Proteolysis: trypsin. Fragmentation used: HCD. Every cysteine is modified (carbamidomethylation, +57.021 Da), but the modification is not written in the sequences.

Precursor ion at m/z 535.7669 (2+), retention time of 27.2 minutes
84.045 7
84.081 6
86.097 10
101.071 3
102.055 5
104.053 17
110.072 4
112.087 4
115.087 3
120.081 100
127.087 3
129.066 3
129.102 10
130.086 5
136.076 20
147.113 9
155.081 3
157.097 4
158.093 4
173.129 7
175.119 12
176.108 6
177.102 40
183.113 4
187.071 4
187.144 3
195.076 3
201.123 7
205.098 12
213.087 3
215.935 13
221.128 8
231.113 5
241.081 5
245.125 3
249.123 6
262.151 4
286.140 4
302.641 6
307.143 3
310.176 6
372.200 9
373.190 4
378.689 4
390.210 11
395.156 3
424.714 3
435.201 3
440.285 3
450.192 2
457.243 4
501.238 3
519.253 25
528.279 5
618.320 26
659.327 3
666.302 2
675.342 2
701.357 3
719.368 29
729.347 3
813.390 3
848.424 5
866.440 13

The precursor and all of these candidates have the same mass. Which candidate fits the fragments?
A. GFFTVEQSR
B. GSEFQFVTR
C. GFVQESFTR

GFFTVEQSR, candidate A.

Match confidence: 99%
Fragment matches: 84.045 (E-H2O immonium); 101.071 (Q immonium); 102.055 (E immonium); 112.087 (R-NH3 immonium); 120.081 (F immonium); 158.093 (y1-NH3); 173.129 (internal TV-CO); 175.119 (y1); 177.102 (a2); 183.113 (internal TV-H2O); 201.123 (internal TV); 205.098 (b2); 221.128 (internal FT-CO); 231.113 (internal FT-H2O); 245.125 (y2-NH3); 249.123 (internal FT); 262.151 (y2); 372.200 (y3-H2O); 390.210 (y3); 424.714 (y7-H2O++); 435.201 (b4-H2O); 501.238 (y4-H2O); 519.253 (y4); 618.320 (y5); 701.357 (y6-H2O); 719.368 (y6); 848.424 (y7-H2O); 866.440 (y7)